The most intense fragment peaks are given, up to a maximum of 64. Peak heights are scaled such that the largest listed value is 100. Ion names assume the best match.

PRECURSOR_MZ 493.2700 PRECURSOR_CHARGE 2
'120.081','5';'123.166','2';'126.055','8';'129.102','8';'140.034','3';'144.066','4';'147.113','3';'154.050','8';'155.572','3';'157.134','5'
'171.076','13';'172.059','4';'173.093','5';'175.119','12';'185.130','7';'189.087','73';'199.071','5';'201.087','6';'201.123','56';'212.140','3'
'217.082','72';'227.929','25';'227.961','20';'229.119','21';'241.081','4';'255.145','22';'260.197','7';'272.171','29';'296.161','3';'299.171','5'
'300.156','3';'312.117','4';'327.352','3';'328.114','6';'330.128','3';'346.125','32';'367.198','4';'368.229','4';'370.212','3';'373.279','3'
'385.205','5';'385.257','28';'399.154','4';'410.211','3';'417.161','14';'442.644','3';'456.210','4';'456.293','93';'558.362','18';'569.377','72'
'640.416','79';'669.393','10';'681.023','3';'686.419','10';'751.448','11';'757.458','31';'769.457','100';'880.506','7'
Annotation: 157.134 (int(AL-CO)), 173.093 (int(EA-CO)), 175.119 (y1), 185.130 (int(AL)), 189.087 (a2), 199.071 (b2-H2O), 201.087 (int(EA)), 217.082 (b2), 255.145 (y2-NH3), 272.171 (y2), 312.117 (int(EEA-H2O)), 328.114 (b3-H2O), 330.128 (int(EEA)), 346.125 (b3), 368.229 (y3-NH3), 385.257 (y3), 399.154 (b4-H2O), 417.161 (b4), 456.293 (y4), 569.377 (y5), 640.416 (y6), 751.448 (y7-H2O), 769.457 (y7)
Rank 1: SEEALALPR [almost certain]
PTMs: none | Elemental formula: C42H72N12O15 | Theoretical neutral mass: 984.5240 Da | Precursor mass error: +1.5 ppm | Share of listed intensity explained: 68% | Bond coverage: 7 of 8

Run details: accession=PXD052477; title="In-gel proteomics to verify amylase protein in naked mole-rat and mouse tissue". The study covers Mus musculus and Heterocephalus glaber. Conditions of this sample: extract: in-gel tryptic digest. Protease: trypsin. Mass spectrometer Orbitrap Exploris 480, fragmentation HCD.